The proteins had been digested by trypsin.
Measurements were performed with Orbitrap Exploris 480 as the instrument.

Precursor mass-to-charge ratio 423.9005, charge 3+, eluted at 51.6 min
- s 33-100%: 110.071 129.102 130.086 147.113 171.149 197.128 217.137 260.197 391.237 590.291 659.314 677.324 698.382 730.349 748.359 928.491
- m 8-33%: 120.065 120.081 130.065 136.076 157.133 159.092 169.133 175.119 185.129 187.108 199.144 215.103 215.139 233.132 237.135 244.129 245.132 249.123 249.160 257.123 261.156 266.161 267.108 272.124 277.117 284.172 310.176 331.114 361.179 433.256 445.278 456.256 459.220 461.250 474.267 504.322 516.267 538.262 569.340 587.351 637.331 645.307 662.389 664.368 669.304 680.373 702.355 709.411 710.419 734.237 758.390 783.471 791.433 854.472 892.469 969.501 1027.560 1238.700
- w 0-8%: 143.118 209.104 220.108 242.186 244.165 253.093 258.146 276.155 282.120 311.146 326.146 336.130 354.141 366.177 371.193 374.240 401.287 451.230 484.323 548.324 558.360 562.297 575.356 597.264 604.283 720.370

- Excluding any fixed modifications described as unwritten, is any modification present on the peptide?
  No, none.

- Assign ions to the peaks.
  {"147.113": "y1 +K", "260.197": "y2 +I", "391.237": "y3 +M", "504.322": "y4 +I", "575.356": "y5 +A", "662.389": "y6 +S", "791.433": "y7 +E", "928.491": "y8 +H", "1027.560": "y9 +V", "562.297": "b10^2", "129.102": "y1-H2O", "130.086": "y1-NH3", "242.186": "y2-H2O", "461.250": "b4-H2O", "590.291": "b5-H2O", "677.324": "b6-H2O", "748.359": "b7-H2O", "215.139": "a2", "336.130": "internal HES-H2O", "354.141": "internal HES", "366.177": "internal VHE", "110.071": "Imm-H"}

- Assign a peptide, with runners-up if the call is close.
  EIVHESAIMIK
Confidence in the match: secure
Probably mixed in: VVVDGVEITAHK [z=3] - b2 199.144, y2 284.172, y4 456.256, y5 569.340, y6 698.382, y8 854.472, y9 969.501